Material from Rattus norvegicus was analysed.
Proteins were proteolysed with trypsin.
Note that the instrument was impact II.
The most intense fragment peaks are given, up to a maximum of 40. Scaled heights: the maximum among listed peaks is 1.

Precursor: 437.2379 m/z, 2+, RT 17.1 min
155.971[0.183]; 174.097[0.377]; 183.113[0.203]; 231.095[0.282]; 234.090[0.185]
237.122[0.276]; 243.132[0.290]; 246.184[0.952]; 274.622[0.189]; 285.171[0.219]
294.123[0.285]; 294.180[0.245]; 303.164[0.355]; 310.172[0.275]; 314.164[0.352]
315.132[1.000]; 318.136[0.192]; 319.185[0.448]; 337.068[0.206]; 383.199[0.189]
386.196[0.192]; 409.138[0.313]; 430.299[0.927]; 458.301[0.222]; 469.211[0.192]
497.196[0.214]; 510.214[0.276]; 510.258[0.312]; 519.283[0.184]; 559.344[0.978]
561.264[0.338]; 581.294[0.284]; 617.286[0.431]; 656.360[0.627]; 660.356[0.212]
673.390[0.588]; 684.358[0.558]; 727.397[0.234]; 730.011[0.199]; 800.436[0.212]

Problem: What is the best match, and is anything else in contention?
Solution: EANEALVK (0.95)

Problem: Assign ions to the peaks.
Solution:
- b3, 315.13
- y5, 559.34
- y2, 246.18
- y4, 430.30
- y6-NH3, 656.36
- y6, 673.39
- y7-NH3, 727.40
- b5-H2O, 497.20

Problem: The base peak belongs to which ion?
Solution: m/z 315.132 is b3: the first 3 residues (EAN), charge 1+.

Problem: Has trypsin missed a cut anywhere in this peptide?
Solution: The peptide contains none.

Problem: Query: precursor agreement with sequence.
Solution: Calculated m/z 437.2374 implies an error of +1.0 ppm.